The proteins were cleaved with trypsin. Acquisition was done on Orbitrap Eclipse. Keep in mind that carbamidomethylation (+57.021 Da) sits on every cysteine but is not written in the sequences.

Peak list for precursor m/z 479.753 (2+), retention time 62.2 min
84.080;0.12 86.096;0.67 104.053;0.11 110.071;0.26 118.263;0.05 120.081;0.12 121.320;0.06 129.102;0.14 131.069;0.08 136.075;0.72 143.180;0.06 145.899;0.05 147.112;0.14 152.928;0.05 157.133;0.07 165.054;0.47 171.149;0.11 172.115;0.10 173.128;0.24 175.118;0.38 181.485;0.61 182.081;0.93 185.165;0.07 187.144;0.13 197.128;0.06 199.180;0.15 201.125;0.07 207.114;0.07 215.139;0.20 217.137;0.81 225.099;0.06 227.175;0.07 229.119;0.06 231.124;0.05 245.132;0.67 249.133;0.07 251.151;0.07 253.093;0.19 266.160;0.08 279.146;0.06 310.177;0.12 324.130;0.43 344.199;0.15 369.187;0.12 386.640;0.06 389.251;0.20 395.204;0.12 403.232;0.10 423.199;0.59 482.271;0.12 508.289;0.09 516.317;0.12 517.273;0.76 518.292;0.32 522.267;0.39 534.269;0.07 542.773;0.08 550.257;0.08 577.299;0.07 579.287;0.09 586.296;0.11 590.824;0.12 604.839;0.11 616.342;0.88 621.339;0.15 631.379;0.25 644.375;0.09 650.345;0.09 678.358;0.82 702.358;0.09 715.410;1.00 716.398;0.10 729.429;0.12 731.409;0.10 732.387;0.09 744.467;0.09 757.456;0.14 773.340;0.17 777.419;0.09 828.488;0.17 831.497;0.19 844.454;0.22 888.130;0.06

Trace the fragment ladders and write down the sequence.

The precursor m/z of 479.753 at charge 2+ translates to a neutral mass of 957.491 Da.

b ions: N-terminus first, starting mass one proton (1.007):
b2 253.093: +252.086 = a gap that fits D + H (order open)
b3 324.130: +71.037 = A
b4 423.199: +99.069 = V
b5 522.267: +99.068 = V
b6 621.339: +99.072 = V
b7 678.358: +57.019 = G
b8 777.419: +99.061 = V
The last b ion falls 163.07 short of MH+ minus water, which corresponds to Y

So far the sequence reads (252.086 Da)AVVVGVY, with masses in place of the unread parts.

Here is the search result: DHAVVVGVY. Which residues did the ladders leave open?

DH weighs 252.086, for the gap of 252.086.
The peptide's calculated mass is 957.492 Da.

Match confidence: 99%
Assigned peaks: 110.071 (Imm-H) | 136.075 (Imm-Y) | 182.081 (y1+) | 225.099 (a2+) | 253.093 (b2+) | 324.130 (b3+) | 395.204 (a4+) | 423.199 (b4+) | 522.267 (b5+) | 621.339 (b6+) | 678.358 (b7+) | 777.419 (b8+)